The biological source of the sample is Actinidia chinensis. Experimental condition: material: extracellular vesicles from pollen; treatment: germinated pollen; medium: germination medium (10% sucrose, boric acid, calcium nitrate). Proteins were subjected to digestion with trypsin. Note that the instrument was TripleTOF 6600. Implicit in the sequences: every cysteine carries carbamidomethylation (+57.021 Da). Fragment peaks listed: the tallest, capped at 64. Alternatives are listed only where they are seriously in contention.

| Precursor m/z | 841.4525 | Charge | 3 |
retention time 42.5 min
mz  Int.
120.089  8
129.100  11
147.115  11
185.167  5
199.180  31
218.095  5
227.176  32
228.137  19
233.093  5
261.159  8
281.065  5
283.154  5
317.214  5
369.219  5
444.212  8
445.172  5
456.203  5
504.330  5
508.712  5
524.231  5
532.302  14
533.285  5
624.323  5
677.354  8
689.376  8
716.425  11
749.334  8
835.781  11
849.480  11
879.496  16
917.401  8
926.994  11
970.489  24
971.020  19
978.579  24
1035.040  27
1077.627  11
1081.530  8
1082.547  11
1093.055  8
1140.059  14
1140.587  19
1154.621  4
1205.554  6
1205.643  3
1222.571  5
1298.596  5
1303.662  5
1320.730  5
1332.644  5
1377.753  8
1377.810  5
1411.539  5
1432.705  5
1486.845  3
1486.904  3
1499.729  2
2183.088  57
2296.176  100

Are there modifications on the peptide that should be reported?
Negative.

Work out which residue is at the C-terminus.
K (lysine).

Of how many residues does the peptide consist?
23 residues.

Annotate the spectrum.
* 147.115 = y1
* 317.214 = y3
* 532.302 = y5
* 716.425 = y7
* 879.496 = y8
* 978.579 = y9
* 1077.627 = y10
* 1320.730 = y12
* 1377.753 = y13
* 926.994 = y17++
* 1035.040 = y19++
* 2183.088 = y20
* 2296.176 = y21
* 227.176 = b2
* 129.100 = y1-H2O
* 1140.059 = y21-NH3++
* 199.180 = a2
* 835.781 = precursor-NH3+++

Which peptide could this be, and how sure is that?
LILNESNDFVGDKVVYALSQGLK
Estimated confidence: 99%

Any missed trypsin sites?
Cleavage did not occur after K13; the total is 1.